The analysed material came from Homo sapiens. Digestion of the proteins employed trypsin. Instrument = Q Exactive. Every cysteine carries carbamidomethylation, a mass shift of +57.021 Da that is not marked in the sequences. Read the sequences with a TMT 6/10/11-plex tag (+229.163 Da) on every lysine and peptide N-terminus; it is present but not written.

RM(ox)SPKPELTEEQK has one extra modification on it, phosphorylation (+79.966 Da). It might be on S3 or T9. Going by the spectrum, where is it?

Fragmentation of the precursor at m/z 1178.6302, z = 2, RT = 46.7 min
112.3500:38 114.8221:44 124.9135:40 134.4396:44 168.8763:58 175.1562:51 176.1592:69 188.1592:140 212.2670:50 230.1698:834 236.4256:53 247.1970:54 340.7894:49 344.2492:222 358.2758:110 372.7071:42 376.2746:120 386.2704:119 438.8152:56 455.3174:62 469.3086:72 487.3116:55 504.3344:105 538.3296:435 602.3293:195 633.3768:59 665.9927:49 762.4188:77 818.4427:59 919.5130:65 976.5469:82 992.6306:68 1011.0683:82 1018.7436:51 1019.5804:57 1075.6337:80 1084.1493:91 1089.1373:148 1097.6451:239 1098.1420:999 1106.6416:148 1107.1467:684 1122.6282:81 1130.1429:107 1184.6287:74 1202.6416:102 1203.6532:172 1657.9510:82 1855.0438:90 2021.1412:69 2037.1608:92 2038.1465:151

With the modification at S3, the peptide reads RM(ox)S(ph)PKPELTEEQK. Evidence: y6 at 976.5469 and y8 at 1202.6416. Fits S3. Does not fit T9.

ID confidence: secure, 99%
Peak assignments: 230.1698 tag ion; 358.2758 a1; 376.2746 y1; 386.2704 b1; 469.3086 b2-CH4SO; 487.3116 y2-NH3; 504.3344 y2; 602.3293 b3-H3PO4; 633.3768 y3; 762.4188 y4; 976.5469 y6; 1184.6287 y8-H2O; 1202.6416 y8